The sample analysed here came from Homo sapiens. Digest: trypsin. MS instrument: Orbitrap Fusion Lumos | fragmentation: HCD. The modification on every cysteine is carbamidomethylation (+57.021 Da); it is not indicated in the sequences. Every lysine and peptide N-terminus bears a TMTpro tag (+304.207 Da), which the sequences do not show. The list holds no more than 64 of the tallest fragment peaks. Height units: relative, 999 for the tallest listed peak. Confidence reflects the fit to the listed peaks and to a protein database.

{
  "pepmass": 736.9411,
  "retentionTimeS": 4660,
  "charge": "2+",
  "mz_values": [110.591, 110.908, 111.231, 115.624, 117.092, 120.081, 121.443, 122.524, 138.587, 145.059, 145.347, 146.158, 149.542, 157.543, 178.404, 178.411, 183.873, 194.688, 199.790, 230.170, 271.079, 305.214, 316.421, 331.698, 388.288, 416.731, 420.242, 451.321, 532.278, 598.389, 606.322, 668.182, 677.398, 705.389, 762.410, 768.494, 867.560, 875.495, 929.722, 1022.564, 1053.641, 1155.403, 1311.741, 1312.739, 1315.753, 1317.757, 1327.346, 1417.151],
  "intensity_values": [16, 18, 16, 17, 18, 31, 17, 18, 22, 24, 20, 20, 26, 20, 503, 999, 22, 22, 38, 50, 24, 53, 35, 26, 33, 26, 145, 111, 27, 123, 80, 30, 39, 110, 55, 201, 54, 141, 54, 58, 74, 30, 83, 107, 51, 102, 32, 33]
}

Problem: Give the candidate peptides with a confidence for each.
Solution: DWVGIFK
Conf.: 99%

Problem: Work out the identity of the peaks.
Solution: y4 = 768.494, b1 = 420.242, b5 = 875.495, y2 = 598.389, y1 = 451.321, b3 = 705.389, b2 = 606.322, y6 = 1053.641, b6 = 1022.564, b4 = 762.410, y5 = 867.560, tag ion = 305.214, a3 = 677.398, imm(F) = 120.081

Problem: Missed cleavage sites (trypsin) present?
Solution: No.

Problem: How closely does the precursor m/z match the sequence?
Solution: From the calculated m/z, 736.9415, an error of -0.5 ppm follows.

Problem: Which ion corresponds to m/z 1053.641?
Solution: At m/z 1053.641 the ion is y6, which denotes the last 6 residues (WVGIFK), charge 1+.